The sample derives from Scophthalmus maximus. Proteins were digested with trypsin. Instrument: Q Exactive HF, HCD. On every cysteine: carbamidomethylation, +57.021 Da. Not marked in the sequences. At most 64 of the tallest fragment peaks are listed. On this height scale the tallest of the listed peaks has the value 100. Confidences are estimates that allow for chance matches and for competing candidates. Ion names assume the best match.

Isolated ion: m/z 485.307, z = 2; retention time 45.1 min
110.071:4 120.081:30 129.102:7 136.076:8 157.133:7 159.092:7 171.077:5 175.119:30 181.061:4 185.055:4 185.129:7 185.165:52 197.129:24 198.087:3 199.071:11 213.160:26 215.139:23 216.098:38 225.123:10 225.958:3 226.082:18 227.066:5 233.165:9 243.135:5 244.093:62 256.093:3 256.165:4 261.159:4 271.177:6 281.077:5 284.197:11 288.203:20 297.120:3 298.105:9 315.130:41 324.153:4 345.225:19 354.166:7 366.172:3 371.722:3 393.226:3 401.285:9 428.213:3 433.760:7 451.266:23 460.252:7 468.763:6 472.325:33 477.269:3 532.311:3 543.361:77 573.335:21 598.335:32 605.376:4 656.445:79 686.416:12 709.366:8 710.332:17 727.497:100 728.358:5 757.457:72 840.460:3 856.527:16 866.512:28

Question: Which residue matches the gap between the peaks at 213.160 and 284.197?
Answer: Measured gap 71.037 versus residue mass 71.037: a match to alanine (A).

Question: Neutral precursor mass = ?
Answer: Computed: 968.599 Da. Method: (m/z − 1.00728) × 2.

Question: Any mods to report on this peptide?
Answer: No modification to report.

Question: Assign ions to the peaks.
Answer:
* 175.119 = y1 +R
* 288.203 = y2 +I
* 345.225 = y3 +G
* 460.252 = y4 +D
* 573.335 = y5 +I
* 686.416 = y6 +I
* 757.457 = y7 +A
* 856.527 = y8 +V
* 213.160 = b2 +IV
* 284.197 = b3 +A
* 271.177 = y2-NH3
* 185.165 = a2

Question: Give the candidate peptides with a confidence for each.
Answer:
1. IVAIIDGIR [very high, 99%]
Likely also present: NEALAALLR, 2+, precursor 485.79. Ions: b2 244.093, b3 315.130, y3 401.285, b4 428.213, y4 472.325, y5 543.361, y6 656.445